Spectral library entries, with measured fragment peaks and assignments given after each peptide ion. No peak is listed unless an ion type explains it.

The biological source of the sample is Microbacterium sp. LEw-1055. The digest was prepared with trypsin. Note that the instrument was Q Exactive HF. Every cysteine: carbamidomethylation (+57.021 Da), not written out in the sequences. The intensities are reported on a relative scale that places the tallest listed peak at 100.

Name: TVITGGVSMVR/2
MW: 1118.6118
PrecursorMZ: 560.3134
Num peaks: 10
86.097 73 L/I immonium
173.128 100 a(2)
175.119 27 y(1)
183.113 5 b(2)-H2O
201.123 44 b(2)
257.161 4 y(2)-NH3
492.257 5 y(4)
705.370 23 y(7)
806.417 28 y(8)
919.497 18 y(9)
How sure: almost certain

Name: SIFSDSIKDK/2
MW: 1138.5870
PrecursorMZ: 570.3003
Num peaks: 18
84.081 9 K-NH3 immonium
86.097 20 L/I immonium
120.081 48 F immonium
129.102 18 y(1)-H2O
173.128 100 a(2)
201.123 14 b(2)
207.112 3 int(FS-CO)
235.107 3 int(FS)
244.129 2 y(2)-H2O
262.139 3 y(2)
290.098 2 int(SDS)
372.221 2 y(3)-H2O
390.232 8 y(3)
437.165 5 int(FSDS)
590.347 2 y(5)
705.375 3 y(6)
792.407 9 y(7)
939.470 8 y(8)
How sure: almost certain

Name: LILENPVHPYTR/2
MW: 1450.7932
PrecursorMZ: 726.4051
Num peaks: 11
110.071 15 H immonium
199.180 100 a(2)
227.175 86 b(2)
243.133 15 int(LE)
334.188 9 int(PVH)
536.280 71 y(4)
673.341 15 y(5)
869.458 73 y(7)
983.500 26 y(8)
1112.549 11 y(9)
1225.622 11 y(10)
How sure: almost certain

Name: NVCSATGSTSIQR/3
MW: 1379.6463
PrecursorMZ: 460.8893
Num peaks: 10
133.043 15 C(cam) immonium
175.119 56 y(1)
186.124 100 a(2)
214.119 23 b(2)
248.069 16 int(CS)
286.151 17 y(2)-NH3
303.177 18 y(2)
416.261 17 y(3)
503.293 26 y(4)
604.342 17 y(5)
How sure: almost certain

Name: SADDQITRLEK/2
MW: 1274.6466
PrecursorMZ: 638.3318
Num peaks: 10
129.102 17 y(1)-H2O
130.086 19 y(1)-NH3
131.081 100 a(2)
147.113 34 y(1)
159.076 64 b(2)
258.143 9 y(2)-H2O
274.101 14 b(3)
646.385 43 y(5)
759.466 18 y(6)
1002.557 11 y(8)
How sure: almost certain